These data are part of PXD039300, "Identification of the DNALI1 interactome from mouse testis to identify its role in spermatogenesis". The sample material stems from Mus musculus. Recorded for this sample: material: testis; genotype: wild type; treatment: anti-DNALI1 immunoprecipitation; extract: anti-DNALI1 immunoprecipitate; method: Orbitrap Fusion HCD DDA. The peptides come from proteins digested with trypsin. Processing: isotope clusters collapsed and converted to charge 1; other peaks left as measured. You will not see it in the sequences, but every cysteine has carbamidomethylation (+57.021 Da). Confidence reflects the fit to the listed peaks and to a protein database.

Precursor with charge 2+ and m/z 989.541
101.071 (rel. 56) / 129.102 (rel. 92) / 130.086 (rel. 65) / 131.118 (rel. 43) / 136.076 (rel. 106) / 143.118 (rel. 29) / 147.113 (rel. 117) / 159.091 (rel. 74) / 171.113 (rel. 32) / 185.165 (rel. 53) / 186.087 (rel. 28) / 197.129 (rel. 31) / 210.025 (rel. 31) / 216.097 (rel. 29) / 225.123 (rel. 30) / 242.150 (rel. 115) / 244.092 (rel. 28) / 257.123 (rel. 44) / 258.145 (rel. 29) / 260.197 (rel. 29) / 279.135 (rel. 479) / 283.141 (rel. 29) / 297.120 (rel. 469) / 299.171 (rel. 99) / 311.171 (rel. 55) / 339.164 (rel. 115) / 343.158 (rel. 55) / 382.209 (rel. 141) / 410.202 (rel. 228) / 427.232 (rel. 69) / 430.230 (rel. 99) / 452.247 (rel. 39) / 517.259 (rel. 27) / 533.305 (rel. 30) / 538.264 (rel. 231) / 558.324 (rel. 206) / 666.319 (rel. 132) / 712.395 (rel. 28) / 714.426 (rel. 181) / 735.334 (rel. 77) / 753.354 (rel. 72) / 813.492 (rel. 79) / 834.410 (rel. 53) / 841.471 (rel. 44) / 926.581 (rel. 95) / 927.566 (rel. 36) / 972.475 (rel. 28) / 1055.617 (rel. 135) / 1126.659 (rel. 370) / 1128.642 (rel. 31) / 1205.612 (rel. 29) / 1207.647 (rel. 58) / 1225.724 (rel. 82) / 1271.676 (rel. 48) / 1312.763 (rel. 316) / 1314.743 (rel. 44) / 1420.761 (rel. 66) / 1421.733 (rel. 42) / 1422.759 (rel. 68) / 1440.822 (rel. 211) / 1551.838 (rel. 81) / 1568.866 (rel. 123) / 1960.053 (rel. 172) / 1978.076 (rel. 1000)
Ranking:
#1 QVQ(-17.03)LQQSGAELVRPGASVK, probability 0.25
#2 Q(-17.03)VQLQQSGAELVRPGASVK, probability 0.25
#3 QVQLQQ(-17.03)SGAELVRPGASVK, probability 0.10
#4 QVQLQ(-17.03)QSGAELVRPGASVK, probability 0.10
Neutral mass: 1977.067 Da
Ion assignments for the first candidate:
mz,ion
101.071,a1+
129.102,y1-H2O+
130.086,y1-NH3+
147.113,y1+
216.097,internal-SGA
258.145,internal-ASV
311.171,a3+
339.164,b3+
452.247,b4+
558.324,y6+
714.426,y7+
813.492,y8+
834.410,b8-H2O+
926.581,y9+
1055.617,y10+
1126.659,y11+
1420.761,b13+
1978.076,precursor+